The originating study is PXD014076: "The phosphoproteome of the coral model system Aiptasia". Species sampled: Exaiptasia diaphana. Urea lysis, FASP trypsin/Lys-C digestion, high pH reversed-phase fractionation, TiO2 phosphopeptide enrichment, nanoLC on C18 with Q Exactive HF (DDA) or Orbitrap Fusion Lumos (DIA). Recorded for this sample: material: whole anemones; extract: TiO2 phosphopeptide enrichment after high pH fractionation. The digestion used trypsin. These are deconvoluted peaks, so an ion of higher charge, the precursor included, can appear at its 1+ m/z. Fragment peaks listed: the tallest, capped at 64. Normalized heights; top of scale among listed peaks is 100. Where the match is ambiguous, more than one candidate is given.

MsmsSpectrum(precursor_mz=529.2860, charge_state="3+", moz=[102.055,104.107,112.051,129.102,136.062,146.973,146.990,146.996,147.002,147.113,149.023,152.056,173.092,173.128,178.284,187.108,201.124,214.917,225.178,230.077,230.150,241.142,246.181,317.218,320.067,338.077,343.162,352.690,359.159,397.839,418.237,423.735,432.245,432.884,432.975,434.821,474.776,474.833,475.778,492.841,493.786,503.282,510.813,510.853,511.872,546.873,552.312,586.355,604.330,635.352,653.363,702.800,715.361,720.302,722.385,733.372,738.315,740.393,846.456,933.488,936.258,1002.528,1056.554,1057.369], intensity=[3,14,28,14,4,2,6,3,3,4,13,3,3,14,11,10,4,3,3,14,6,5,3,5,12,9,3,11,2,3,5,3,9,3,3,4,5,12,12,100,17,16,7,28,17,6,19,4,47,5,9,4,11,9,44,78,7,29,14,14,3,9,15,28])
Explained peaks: y1 +K 147.11, y2 +V 246.18, y3 +A 317.22, y4 +D 432.25, y5 +A 503.28, y6 +T 604.33, y7 +E 733.37, y8 +L 846.46, y8++ 423.74, y9 +S 933.49, b2 +KT 230.15, b5++ +GPP 241.14, b6 +A 552.31, b7 +T 653.36, b8 +S 740.39, y1-H2O 129.10, y7-H2O 715.36, b7-H2O 635.35, b8-H2O 722.39, b9-H2O++ 418.24, int(TADA) 359.16, imm E 102.06
Best hit: KTGPPATSLETADAVK (prob. 99%)
Modified residues: none; Formula: C68H116N18O25; Theoretical neutral mass: 1584.8359 Da; Error: +0.2 ppm; Share of listed intensity explained: 42%; Protein match: Protein disulfide-isomerase (A0A913X8F3); Neutral mass: 1584.836 Da; Residues whose order the peaks leave open: K1-T2, G3-P5